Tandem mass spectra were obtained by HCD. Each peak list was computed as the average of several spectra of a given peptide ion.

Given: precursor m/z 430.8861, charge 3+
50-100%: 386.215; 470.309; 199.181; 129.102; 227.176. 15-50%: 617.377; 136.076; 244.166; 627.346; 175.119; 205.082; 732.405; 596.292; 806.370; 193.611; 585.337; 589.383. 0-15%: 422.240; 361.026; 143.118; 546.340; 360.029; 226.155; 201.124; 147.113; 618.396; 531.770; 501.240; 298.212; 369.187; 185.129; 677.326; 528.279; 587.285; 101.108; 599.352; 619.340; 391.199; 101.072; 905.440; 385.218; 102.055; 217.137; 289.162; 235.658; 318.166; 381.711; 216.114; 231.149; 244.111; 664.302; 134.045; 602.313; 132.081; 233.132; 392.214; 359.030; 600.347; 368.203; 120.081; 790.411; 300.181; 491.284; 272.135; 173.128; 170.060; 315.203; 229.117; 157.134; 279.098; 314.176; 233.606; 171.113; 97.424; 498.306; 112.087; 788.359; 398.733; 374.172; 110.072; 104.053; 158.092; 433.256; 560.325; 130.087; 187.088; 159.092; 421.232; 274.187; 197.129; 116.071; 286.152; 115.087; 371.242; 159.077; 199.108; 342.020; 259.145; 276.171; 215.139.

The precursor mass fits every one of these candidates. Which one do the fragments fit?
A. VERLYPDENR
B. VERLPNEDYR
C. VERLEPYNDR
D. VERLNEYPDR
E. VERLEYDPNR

Chosen: E (VERLEYDPNR). b and y ions that find a matching peak: 7 for A, 6 for B, 10 for C, 7 for D and 15 for E.

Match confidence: firm
Matched peaks:
y3: 386.215
a4: 470.309
immonium Y: 136.076
b5: 627.346
y1: 175.119
y9++: 596.292
y3++: 193.611
a2: 201.124
y8++: 531.770
y4: 501.240
y3-NH3: 369.187
int ERLE: 528.279
y9-H2O++: 587.285
a5: 599.352
b7: 905.440
b3: 385.218
immonium E: 102.055
y2: 289.162
y5: 664.302
a5 isotope: 600.347
y3-H2O: 368.203
b6: 790.411
y2-NH3: 272.135
b2: 229.117
b5++: 314.176
b4: 498.306
immonium R-NH3: 112.087
y1-NH3: 158.092